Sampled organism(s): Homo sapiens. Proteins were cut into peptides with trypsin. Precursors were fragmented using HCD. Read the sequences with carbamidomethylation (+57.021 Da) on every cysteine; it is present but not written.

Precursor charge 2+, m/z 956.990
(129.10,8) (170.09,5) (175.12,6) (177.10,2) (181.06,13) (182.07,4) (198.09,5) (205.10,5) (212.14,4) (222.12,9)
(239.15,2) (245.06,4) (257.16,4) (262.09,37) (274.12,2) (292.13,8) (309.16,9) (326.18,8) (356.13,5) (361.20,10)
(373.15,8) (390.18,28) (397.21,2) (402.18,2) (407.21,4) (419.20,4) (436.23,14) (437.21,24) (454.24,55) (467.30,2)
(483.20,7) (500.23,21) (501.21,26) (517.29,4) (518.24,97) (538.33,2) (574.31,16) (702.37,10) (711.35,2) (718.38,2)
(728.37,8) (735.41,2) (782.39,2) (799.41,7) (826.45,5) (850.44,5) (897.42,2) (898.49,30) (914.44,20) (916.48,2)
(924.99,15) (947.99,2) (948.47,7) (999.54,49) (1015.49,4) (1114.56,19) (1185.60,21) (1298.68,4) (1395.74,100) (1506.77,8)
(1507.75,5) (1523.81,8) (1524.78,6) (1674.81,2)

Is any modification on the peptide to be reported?
Yes. To report: oxidation on M2.

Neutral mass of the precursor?
With 1.00728 as the proton mass, (m/z − 1.00728) × 2 = 1911.965 Da.

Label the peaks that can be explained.
175.12 → y1 +R
361.20 → y2 +W
517.29 → y4 +GV
574.31 → y5 +G
702.37 → y6 +Q
898.49 → y8 +PV
999.54 → y9 +T
1114.56 → y10 +D
1185.60 → y11 +A
1298.68 → y12 +L
1395.74 → y13 +P
826.45 → y15^2+ +KQ
262.09 → b2 +NM(ox)
390.18 → b3 +K
518.24 → b4 +Q
728.37 → b6 +PL
799.41 → b7 +A
914.44 → b8 +D
1015.49 → b9 +T
1506.77 → y14-NH3
198.09 → b2-CH4SO
245.06 → b2-NH3
326.18 → b3-CH4SO
373.15 → b3-NH3
454.24 → b4-CH4SO
500.23 → b4-H2O
501.21 → b4-NH3
711.35 → b6-NH3
782.39 → b7-NH3
850.44 → b8-CH4SO
897.42 → b8-NH3
924.99 → p-CH4SO^2+
947.99 → p-H2O^2+
948.47 → p-NH3^2+
257.16 → internal KQ
397.21 → internal PLAD
467.30 → internal KQPL

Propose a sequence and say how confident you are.
NM(ox)KQPLADTPVQGGVWR
ID confidence: 99%

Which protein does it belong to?
Diphthine methyltransferase (DPH7, Q9BTV6), residues 271 to 287.

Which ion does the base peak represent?
m/z 1395.74 corresponds to y13, i.e. the last 13 residues (PLADTPVQGGVWR), charge 1+.

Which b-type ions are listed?
b2, b3, b4, b6, b7, b8 and b9.

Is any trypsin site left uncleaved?
Cleavage did not occur after K3; the total is 1.